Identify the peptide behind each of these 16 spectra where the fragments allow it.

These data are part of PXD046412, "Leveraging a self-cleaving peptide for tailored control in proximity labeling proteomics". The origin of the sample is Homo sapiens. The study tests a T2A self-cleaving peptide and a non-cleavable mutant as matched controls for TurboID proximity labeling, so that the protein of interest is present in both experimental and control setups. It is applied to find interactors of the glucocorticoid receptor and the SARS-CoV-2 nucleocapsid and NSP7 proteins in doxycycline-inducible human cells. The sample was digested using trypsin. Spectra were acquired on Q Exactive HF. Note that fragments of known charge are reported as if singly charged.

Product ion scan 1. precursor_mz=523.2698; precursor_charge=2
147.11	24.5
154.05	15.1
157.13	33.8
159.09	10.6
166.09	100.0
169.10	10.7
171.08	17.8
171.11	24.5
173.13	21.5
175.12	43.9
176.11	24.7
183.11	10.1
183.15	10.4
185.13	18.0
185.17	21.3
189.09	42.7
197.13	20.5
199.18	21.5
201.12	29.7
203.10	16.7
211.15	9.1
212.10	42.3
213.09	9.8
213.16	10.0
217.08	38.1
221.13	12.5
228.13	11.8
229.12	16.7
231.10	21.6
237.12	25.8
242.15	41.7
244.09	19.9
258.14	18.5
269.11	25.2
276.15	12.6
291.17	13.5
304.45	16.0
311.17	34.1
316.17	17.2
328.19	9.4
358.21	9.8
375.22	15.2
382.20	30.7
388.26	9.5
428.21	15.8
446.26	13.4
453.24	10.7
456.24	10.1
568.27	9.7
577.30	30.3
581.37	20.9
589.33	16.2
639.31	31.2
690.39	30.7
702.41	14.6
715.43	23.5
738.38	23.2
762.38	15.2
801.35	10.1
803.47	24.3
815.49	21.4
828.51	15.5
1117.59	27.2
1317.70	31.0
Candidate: ALQDPNVAAF
Assignment confidence: 99%
Ion assignments:
166.09 → y1
237.12 → y2
185.13 → b2
428.21 → b4
639.31 → b6
738.38 → b7
157.13 → a2

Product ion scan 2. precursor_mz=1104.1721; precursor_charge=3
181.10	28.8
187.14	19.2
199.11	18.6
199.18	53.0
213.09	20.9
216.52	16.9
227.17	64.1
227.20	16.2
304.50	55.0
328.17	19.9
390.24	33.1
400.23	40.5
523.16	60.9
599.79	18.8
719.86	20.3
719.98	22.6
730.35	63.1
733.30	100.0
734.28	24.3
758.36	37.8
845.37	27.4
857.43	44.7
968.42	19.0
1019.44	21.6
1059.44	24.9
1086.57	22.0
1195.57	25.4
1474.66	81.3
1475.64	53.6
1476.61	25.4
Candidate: ILYLDSSEICFPTVPGCPGAWDVDSENPQR at M+2
Assignment confidence: 60%
Competing matches: something unlisted, 40%
Ion assignments:
400.23 → y3
730.35 → y6
845.37 → y7
227.17 → b2
390.24 → b3
199.18 → a2

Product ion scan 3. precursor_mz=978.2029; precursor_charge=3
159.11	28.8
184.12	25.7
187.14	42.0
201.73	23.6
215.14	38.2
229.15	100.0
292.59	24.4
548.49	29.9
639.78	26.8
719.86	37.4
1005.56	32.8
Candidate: TISALAIAALAEAATPYGIESFDSVLKPL
Assignment confidence: 60%
Competing matches: something unlisted, 40%
Ion assignments:
229.15 → y2
1005.56 → y9
215.14 → b2
187.14 → a2

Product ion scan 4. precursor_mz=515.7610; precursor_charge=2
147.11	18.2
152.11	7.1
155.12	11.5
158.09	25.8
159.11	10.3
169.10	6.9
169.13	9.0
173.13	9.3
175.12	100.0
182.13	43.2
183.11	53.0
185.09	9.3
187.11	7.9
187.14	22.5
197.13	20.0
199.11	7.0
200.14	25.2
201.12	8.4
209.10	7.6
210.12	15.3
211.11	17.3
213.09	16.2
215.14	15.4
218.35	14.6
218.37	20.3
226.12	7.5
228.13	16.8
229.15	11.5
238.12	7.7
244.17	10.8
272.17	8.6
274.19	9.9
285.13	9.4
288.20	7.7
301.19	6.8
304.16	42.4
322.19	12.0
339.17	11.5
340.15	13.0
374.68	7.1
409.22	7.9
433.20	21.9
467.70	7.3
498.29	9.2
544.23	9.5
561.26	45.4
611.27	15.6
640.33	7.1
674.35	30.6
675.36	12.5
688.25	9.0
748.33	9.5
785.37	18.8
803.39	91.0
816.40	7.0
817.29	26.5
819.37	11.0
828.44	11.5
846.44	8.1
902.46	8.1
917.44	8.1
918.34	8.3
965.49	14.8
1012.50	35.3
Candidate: QVELQEER
Assignment confidence: 95%
Ion assignments:
175.12 → y1
304.16 → y2
433.20 → y3
561.26 → y4
674.35 → y5
803.39 → y6
902.46 → y7
228.13 → b2
158.09 → y1-NH3
544.23 → y4-NH3
785.37 → y6-H2O
210.12 → b2-H2O
211.11 → b2-NH3
339.17 → b3-H2O
340.15 → b3-NH3
200.14 → a2

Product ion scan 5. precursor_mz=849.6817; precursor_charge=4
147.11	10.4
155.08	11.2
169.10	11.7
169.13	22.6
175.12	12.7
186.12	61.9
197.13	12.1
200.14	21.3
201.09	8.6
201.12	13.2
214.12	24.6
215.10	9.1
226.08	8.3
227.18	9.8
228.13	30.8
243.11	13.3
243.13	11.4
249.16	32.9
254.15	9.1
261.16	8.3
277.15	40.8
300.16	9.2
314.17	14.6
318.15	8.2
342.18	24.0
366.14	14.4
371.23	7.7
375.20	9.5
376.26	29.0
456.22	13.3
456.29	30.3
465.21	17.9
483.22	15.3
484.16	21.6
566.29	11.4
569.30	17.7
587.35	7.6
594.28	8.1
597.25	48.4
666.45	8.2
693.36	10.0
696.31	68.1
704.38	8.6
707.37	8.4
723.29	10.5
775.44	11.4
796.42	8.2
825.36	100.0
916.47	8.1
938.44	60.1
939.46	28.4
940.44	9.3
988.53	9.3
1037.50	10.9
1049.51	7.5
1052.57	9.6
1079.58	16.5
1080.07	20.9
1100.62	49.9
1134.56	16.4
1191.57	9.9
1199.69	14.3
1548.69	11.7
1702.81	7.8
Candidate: NVQNINLFVVDEVHLIGGENGPVLEVIC(+119.00)SR
Assignment confidence: 85%
Competing matches: something unlisted, 15%
Ion assignments:
175.12 → y1
484.16 → y3
597.25 → y4
696.31 → y5
825.36 → y6
938.44 → y7
1037.50 → y8
1134.56 → y9
1191.57 → y10
1548.69 → y14
214.12 → b2
342.18 → b3
456.22 → b4
569.30 → b5
796.42 → b7
186.12 → a2
155.08 → int. GP
169.13 → int. PV-CO
197.13 → int. PV
200.14 → int. VQ-CO
215.10 → int. VD
227.18 → int. LI
228.13 → int. VQ
243.11 → int. QN
243.13 → int. LE
254.15 → int. GPV
261.16 → int. LF
314.17 → int. VVD
375.20 → int. NLF

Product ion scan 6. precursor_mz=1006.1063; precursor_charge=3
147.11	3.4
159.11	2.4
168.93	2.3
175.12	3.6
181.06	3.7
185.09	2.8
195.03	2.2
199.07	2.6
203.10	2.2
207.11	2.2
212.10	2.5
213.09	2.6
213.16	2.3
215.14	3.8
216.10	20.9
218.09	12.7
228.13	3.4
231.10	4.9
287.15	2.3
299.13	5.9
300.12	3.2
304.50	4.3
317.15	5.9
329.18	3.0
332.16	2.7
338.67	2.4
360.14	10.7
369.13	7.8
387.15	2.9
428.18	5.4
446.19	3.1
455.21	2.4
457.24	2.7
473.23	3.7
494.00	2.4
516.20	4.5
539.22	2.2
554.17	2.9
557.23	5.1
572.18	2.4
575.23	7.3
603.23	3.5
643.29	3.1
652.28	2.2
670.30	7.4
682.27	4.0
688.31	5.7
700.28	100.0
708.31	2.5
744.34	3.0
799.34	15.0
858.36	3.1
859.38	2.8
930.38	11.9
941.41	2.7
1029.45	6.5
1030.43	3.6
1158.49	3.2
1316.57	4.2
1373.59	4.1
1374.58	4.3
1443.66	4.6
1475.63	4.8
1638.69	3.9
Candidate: SQTEEITSTTDSVYTGGTEVMVPSFC[+119.0041]K
Assignment confidence: 40%
Competing matches: something unlisted, 60%
Ion assignments:
147.11 → y1
369.13 → y2
516.20 → y3
603.23 → y4
700.28 → y5
799.34 → y6
930.38 → y7
1029.45 → y8
1158.49 → y9
1316.57 → y11
1373.59 → y12
216.10 → b2
317.15 → b3
446.19 → b4
575.23 → b5
688.31 → b6
682.27 → y5-H2O
199.07 → b2-NH3
299.13 → b3-H2O
300.12 → b3-NH3
428.18 → b4-H2O
557.23 → b5-H2O
670.30 → b6-H2O
859.38 → b8-NH3
185.09 → int. PS
203.10 → int. TT
213.09 → int. TE-H2O
215.14 → int. IT
231.10 → int. TE
360.14 → int. TEE
473.23 → int. TEEI
554.17 → int. PSFC[+119.0041]
1374.58 → y12+i

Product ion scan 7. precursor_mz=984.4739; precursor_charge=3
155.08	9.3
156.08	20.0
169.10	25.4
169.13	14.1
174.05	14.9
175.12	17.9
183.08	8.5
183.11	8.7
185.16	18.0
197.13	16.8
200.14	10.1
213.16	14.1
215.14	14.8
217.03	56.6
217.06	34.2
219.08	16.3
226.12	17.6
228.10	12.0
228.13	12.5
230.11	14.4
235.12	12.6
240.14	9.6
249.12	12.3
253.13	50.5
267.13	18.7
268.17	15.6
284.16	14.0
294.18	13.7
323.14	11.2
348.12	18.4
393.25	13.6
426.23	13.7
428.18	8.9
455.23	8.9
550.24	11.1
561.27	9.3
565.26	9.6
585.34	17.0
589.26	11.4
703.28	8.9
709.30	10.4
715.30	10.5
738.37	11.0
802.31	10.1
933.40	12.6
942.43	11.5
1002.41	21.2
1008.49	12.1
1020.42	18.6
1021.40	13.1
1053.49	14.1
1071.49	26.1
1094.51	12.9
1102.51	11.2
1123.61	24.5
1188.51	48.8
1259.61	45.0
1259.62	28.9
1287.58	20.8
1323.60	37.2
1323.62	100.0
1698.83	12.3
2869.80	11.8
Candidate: AFGPSETNESPAVVLEPPVVSM(+15.99)EVSEPH
Assignment confidence: 90%
Ion assignments:
156.08 → y1
253.13 → y2
565.26 → y10^2
1323.62 → y12
589.26 → b6
933.40 → b9
1020.42 → b10
1188.51 → b12
1287.58 → b13
235.12 → y2-H2O
1259.62 → y12-CH4SO
1002.41 → b10-H2O
561.27 → a6
268.17 → int. PAV
294.18 → int. PPV
428.18 → int. NESP

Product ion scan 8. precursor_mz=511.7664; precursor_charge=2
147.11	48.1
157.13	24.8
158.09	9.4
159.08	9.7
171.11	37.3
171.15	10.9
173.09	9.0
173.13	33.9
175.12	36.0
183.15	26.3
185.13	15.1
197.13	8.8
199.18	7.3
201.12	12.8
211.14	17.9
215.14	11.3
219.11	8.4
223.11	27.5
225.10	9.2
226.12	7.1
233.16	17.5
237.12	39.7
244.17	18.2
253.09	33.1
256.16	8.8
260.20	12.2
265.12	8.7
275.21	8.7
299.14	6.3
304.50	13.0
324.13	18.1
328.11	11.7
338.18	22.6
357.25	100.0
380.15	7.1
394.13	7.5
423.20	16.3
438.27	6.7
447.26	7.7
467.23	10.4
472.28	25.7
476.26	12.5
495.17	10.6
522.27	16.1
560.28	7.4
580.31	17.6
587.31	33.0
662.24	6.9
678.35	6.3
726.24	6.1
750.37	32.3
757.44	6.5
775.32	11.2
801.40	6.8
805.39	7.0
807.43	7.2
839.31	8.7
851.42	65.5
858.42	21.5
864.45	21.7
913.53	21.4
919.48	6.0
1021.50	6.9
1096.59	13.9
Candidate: GTGGGLLEYR
Assignment confidence: 90%
Ion assignments:
175.12 → y1
338.18 → y2
467.23 → y3
580.31 → y4
864.45 → y8
159.08 → b2
158.09 → y1-NH3
Probable co-eluting peptide: GITYDDPIK, charge 2, m/z 511.26; its peaks: y1 147.11, b2 171.11, y2 260.20, y3 357.25, y4 472.28, y5 587.31, y6 750.37, y7 851.42

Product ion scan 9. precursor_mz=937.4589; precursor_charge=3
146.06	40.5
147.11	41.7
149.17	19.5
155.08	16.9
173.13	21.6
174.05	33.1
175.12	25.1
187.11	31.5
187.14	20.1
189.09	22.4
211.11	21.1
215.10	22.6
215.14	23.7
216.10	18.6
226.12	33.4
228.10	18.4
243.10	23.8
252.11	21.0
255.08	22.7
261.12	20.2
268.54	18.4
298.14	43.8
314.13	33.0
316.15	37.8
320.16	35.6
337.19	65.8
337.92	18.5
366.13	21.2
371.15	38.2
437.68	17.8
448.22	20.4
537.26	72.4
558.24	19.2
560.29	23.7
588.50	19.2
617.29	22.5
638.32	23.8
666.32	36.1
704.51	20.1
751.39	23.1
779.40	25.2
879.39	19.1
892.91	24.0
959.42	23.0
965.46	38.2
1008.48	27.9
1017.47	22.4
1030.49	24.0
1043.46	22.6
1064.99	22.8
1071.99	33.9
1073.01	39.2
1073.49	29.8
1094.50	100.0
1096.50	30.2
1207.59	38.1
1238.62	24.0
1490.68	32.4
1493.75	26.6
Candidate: VDTVNHLADELINSGHSDAATIAEW(+3.99)K
Assignment confidence: 40%
Competing matches: something unlisted, 60%
Ion assignments:
147.11 → y1
337.19 → y2
537.26 → y4
751.39 → y6
1490.68 → y14
1073.01 → y20^2
215.10 → b2
316.15 → b3
666.32 → b6
779.40 → b7
965.46 → b9
1094.50 → b10
1207.59 → b11
1030.49 → b20^2
320.16 → y2-NH3
448.22 → y3-H2O
298.14 → b3-H2O
1071.99 → b21-H2O^2
187.11 → a2
638.32 → a6
187.14 → int. TI-CO
215.14 → int. TI
252.11 → int. NH

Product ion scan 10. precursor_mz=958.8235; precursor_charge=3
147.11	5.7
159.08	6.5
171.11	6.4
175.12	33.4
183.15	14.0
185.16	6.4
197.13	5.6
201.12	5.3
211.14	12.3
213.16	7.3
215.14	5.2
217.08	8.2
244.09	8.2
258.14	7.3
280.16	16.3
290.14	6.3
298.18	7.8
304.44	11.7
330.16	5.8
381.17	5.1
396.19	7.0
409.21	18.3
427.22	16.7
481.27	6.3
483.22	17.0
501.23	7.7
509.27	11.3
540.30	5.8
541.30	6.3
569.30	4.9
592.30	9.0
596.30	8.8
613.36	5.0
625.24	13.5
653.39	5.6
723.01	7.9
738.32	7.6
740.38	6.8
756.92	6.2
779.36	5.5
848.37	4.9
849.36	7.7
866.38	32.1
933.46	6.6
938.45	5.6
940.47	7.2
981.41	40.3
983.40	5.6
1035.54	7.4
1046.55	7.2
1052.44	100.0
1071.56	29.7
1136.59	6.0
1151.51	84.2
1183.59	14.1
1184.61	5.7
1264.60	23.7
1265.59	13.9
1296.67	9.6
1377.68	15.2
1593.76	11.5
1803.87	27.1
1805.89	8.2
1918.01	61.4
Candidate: GEGTGVLGSLSLPLSELLVADQLC[+119.0041]LDR
Assignment confidence: 40%
Competing matches: something unlisted, 60%
Ion assignments:
175.12 → y1
290.14 → y2
625.24 → y4
738.32 → y5
866.38 → y6
981.41 → y7
1052.44 → y8
1151.51 → y9
1264.60 → y10
1377.68 → y11
1593.76 → y13
1803.87 → y15
244.09 → b3
501.23 → b6
1071.56 → b12
848.37 → y6-H2O
849.36 → y6-NH3
483.22 → b6-H2O
596.30 → b7-H2O
940.47 → b11-H2O
159.08 → a2
171.11 → int. LG
183.15 → int. LP-CO
185.16 → int. VL-CO
201.12 → int. SL
211.14 → int. LP
213.16 → int. VL
217.08 → int. SE
258.14 → int. TGV
280.16 → int. SLP-H2O
298.18 → int. SLP
330.16 → int. LSE
427.22 → int. PLSE
540.30 → int. PLSEL

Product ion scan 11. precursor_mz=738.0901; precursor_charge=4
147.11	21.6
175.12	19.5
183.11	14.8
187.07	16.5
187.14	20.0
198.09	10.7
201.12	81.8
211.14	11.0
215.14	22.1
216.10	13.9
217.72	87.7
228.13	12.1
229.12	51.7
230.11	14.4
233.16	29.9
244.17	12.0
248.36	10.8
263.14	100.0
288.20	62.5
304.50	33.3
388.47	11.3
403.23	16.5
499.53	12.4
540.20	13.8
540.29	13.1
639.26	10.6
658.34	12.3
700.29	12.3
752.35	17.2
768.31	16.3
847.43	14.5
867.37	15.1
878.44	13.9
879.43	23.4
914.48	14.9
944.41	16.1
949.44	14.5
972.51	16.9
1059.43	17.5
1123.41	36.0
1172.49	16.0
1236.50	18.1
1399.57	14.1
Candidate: VEESGEHVILGTGELYLDC[+119.0041]VM[+15.9949]HDLR
Assignment confidence: 40%
Competing matches: something unlisted, 60%
Ion assignments:
175.12 → y1
288.20 → y2
403.23 → y3
540.29 → y4
1123.41 → y8
1236.50 → y9
1399.57 → y10
700.29 → y10^2
229.12 → b2
768.31 → b7
867.37 → b8
1059.43 → y8-CH4SO
201.12 → a2

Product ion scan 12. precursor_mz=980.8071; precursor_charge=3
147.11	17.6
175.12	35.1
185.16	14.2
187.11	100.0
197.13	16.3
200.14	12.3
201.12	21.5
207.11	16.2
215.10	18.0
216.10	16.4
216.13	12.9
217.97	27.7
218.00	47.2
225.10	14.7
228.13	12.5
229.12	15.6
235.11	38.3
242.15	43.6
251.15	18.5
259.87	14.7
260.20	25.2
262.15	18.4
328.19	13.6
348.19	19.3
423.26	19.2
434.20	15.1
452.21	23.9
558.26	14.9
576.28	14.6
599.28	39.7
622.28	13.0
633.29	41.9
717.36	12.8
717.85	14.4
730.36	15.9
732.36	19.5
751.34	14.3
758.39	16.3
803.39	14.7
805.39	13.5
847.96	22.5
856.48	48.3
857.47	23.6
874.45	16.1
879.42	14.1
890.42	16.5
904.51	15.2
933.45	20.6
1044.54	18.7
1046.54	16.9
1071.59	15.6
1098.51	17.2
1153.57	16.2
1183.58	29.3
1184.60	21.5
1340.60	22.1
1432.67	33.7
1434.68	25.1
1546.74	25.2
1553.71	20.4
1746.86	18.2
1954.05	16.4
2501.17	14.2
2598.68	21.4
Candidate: DVQNTFYDIVAELGAMEHAQAVDYIK
Assignment confidence: 75%
Competing matches: something unlisted, 25%
Ion assignments:
147.11 → y1
260.20 → y2
423.26 → y3
1044.54 → y9
1432.67 → y13
215.10 → b2
558.26 → b5
1183.58 → y21-NH3^2
187.11 → a2
242.15 → int. LGA
328.19 → int. DIV

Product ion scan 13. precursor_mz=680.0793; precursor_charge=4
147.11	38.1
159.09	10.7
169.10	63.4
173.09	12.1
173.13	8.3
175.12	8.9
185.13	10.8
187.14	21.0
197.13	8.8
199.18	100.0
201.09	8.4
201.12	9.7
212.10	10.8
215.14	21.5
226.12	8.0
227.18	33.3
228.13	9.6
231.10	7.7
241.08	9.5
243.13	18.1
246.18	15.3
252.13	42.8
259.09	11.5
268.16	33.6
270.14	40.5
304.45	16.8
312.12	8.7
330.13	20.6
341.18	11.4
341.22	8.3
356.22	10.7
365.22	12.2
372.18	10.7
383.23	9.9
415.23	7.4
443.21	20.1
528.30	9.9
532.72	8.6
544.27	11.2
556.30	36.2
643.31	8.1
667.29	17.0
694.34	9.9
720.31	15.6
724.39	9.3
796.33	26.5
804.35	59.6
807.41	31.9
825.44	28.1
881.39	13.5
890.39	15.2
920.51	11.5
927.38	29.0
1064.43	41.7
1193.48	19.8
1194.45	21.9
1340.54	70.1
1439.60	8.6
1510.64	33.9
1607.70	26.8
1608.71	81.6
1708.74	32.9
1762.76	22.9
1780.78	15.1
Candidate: IIEEAPATIATPAVFEHMEQC[+119.0041]AVK
Assignment confidence: 40%
Competing matches: something unlisted, 60%
Ion assignments:
147.11 → y1
246.18 → y2
667.29 → y5
796.33 → y6
927.38 → y7
1064.43 → y8
532.72 → y8^2
1193.48 → y9
1340.54 → y10
1439.60 → y11
720.31 → y11^2
1510.64 → y12
1607.70 → y13
804.35 → y13^2
1708.74 → y14
890.39 → y15^2
227.18 → b2
356.22 → b3
556.30 → b5
724.39 → b7
825.44 → b8
1762.76 → y15-NH3
881.39 → y15-H2O^2
807.41 → b8-H2O
920.51 → b9-H2O
199.18 → a2
528.30 → a5
169.10 → int. AP
173.09 → int. AT
185.13 → int. IA
187.14 → int. TI-CO
197.13 → int. TI-H2O
201.09 → int. EA
215.14 → int. TI
231.10 → int. EE-CO
241.08 → int. EE-H2O
243.13 → int. IE
252.13 → int. PAT-H2O
259.09 → int. EE
268.16 → int. PAV
270.14 → int. PAT
312.12 → int. EEA-H2O
330.13 → int. EEA
372.18 → int. IEE
383.23 → int. PATI
415.23 → int. PAVF
443.21 → int. IEEA
544.27 → int. PAVFE

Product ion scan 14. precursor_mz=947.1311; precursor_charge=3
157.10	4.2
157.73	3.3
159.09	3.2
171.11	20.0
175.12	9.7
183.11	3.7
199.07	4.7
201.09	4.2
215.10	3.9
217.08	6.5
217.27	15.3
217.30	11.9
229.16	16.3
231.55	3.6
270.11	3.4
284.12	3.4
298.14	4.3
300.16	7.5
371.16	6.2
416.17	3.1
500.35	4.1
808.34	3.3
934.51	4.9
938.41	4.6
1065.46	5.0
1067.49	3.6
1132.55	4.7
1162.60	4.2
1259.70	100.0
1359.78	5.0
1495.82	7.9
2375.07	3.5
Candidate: VAESEGTYDTYQHVPVESFAEVLLR
Assignment confidence: 90%
Ion assignments:
175.12 → y1
500.35 → y4
1259.70 → y11
1495.82 → y13
171.11 → b2
300.16 → b3
199.07 → int. ES-H2O
201.09 → int. AE
217.08 → int. ES

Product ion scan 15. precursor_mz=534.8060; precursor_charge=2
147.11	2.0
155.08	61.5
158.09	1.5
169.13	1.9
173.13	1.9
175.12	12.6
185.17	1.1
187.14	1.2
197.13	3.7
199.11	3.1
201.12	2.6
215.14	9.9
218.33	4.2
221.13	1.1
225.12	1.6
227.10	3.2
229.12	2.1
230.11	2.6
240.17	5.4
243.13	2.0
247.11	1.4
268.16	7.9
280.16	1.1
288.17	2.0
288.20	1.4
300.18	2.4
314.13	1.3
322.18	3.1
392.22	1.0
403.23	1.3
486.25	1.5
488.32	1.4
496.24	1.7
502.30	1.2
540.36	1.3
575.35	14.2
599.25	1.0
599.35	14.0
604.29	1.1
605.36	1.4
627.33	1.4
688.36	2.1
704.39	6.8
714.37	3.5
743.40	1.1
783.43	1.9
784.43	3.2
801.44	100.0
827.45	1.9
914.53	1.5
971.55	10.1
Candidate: PGIPESSLLR
Assignment confidence: 99%
Ion assignments:
175.12 → y1
288.20 → y2
488.32 → y4
575.35 → y5
704.39 → y6
801.44 → y7
914.53 → y8
971.55 → y9
155.08 → b2
268.16 → b3
158.09 → y1-NH3
783.43 → y7-H2O
784.43 → y7-NH3
392.22 → y7-H2O^2
240.17 → a3
173.13 → int. SL-CO
199.11 → int. PE-CO
201.12 → int. SL
227.10 → int. PE
314.13 → int. PES

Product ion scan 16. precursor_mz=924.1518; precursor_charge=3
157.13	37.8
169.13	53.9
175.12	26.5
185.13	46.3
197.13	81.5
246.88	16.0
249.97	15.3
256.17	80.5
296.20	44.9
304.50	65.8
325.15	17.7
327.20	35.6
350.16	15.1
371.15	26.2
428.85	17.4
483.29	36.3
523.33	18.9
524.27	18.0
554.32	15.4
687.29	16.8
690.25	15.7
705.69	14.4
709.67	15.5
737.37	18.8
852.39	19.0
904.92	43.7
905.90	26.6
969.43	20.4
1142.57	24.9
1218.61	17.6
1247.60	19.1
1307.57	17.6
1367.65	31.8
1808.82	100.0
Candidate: AIAIAAGVPVVPGTDAPITSLHEAHEFS
Assignment confidence: 60%
Competing matches: something unlisted, 40%
Ion assignments:
969.43 → y8
1367.65 → y12
1808.82 → y17
904.92 → y17^2
185.13 → b2
256.17 → b3
157.13 → a2
296.20 → int. VPV
371.15 → int. PGTD